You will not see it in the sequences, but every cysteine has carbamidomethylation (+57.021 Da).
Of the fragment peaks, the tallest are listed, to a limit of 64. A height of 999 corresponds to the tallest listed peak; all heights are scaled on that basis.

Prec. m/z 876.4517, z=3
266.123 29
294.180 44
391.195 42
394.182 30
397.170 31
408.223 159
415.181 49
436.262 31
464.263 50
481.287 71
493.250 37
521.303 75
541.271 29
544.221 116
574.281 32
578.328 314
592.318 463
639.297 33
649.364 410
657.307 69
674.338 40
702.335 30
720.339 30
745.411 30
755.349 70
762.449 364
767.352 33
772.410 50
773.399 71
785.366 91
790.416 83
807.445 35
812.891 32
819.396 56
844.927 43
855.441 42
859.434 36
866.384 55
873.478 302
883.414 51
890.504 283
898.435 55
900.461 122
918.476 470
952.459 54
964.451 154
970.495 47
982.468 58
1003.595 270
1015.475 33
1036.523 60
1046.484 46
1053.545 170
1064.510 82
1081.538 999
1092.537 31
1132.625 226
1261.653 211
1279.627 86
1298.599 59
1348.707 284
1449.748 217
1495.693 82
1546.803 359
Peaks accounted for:
mz,ion
294.18,y2
408.22,y3
521.30,y4
578.33,y5
649.36,y6
762.45,y7
890.50,y8
1003.60,y9
1132.63,y10
1348.71,y12
1449.75,y13
1546.80,y14
855.44,y15++
464.26,b4
592.32,b5
790.42,b7
918.48,b8
1081.54,b9
541.27,b9++
1279.63,b11
1495.69,b13
812.89,b14++
391.20,y3-NH3
745.41,y7-NH3
873.48,y8-NH3
772.41,b7-H2O
773.40,b7-NH3
900.46,b8-H2O
1064.51,b9-NH3
436.26,a4
1053.55,a9
266.12,int QH
394.18,int QHQ
415.18,int PTSE
493.25,int VQHQ
544.22,int PTSEE
657.31,int PTSEEL
What it could be:
1) VVQHQPTQYPTSEELQLAGINFK: 0.99
Chemical formula: C118H183N31O37
Theoretical neutral mass: 2626.3391 Da
Intensity explained: 81%
Bond coverage: 16 of 22
Source protein: Uncharacterized protein (PPAR00522_LOCUS21016, A0A7S0VK49)
Position in protein: 45-67
Measured neutral mass: 2626.333 Da
Residues the ladder does not order: V1-H4, P6-T7, S12-E13, F22-K23

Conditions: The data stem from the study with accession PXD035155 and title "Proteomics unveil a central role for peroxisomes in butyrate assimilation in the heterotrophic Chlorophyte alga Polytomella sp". This sample is of Polytomella sp. SAG 198.80 origin. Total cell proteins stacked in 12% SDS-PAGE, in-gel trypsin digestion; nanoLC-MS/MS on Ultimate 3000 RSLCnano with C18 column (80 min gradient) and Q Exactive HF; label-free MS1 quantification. Sample conditions: strain: SAG 198.80; material: cells; medium: HBP medium with butyrate (1 gC/L); time: exponential growth phase. Proteins were digested with trypsin. The mass spectrometer was Q Exactive HF.